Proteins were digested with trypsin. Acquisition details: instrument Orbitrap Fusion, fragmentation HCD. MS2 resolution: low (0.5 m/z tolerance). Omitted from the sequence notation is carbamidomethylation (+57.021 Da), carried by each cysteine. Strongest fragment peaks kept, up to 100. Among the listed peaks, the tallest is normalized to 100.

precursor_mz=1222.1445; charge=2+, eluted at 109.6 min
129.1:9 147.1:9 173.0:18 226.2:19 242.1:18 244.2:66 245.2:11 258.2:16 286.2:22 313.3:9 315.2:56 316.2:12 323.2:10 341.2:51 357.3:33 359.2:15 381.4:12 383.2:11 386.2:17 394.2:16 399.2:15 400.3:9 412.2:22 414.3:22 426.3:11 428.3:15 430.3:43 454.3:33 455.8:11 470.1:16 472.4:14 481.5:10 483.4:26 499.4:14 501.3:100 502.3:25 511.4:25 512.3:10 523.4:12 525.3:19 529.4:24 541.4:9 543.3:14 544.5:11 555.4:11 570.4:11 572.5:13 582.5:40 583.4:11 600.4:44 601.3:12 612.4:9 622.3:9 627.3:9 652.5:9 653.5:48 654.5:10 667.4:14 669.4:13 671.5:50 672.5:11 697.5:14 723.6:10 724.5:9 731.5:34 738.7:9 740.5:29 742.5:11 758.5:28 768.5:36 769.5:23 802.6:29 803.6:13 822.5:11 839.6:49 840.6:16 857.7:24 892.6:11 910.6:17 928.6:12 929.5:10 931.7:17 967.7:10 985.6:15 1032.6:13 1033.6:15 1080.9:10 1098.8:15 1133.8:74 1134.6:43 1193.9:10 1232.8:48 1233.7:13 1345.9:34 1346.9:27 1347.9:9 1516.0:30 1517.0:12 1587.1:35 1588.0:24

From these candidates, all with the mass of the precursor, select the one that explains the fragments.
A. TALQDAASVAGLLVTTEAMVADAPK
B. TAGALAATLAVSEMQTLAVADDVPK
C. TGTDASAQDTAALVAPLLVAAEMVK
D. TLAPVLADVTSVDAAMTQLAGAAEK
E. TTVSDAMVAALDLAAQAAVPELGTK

Which one? A, TALQDAASVAGLLVTTEAMVADAPK. The counts of b and y ions that match are 25 for A, 5 for B, 1 for C, 4 for D and 1 for E.

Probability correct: 99%
Fragment annotation: {"y1": 147.1, "y2": 244.2, "y3": 315.2, "y4": 430.3, "y5": 501.3, "y7": 731.5, "y8": 802.6, "y9": 931.7, "y10": 1032.6, "y11": 1133.8, "y12": 1232.8, "y13": 1345.9, "y15": 1516.0, "y16": 1587.1, "b2": 173.0, "b3": 286.2, "b4": 414.3, "b5": 529.4, "b7": 671.5, "b8": 758.5, "b9": 857.7, "b10": 928.6, "b11": 985.6, "b12": 1098.8, "y5-H2O": 483.4, "b5-H2O": 511.4, "b7-H2O": 653.5, "b8-H2O": 740.5, "b9-H2O": 839.6, "b10-H2O": 910.6, "b11-H2O": 967.7, "b13-H2O": 1193.9, "a3": 258.2, "a6": 572.5, "b6-H2O or y6-H2O": 582.5, "y6 or b6": 600.4, "y5 isotope": 502.3, "b7 isotope": 672.5, "y8 isotope": 803.6, "y12 isotope": 1233.7, "y13 isotope": 1346.9, "y15 isotope": 1517.0, "y16 isotope": 1588.0}